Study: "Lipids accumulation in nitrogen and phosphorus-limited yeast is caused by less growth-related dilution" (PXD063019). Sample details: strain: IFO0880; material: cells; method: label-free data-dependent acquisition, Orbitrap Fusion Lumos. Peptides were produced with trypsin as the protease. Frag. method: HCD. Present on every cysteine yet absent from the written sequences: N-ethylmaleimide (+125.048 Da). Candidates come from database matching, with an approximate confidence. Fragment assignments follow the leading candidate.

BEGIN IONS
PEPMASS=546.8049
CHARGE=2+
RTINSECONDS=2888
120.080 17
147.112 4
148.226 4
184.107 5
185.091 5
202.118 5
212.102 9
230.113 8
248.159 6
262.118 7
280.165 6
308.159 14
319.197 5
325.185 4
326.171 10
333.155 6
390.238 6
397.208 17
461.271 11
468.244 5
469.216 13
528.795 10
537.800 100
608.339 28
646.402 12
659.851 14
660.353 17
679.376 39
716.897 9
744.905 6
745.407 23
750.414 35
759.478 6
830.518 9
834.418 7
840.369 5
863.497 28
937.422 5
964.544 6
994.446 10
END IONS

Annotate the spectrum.
147.112 y1 +K; 248.159 y2 +T; 319.197 y3 +A; 390.238 y4 +A; 461.271 y5 +A; 608.339 y6 +F; 679.376 y7 +A; 750.414 y8 +A; 863.497 y9 +L; 964.544 y10 +T; 230.113 b2 +QT; 212.102 b2-H2O; 325.185 b3-H2O; 326.171 b3-NH3; 397.208 b4-NH3; 468.244 b5-NH3; 202.118 a2; 537.800 prec-H2O^2+; 120.080 imm(F)

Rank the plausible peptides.
  QTLAAFAAATK, probability 99%

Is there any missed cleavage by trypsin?
Zero.

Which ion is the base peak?
Assignment for m/z 537.800: prec-H2O^2+, i.e. the whole peptide after loss of water.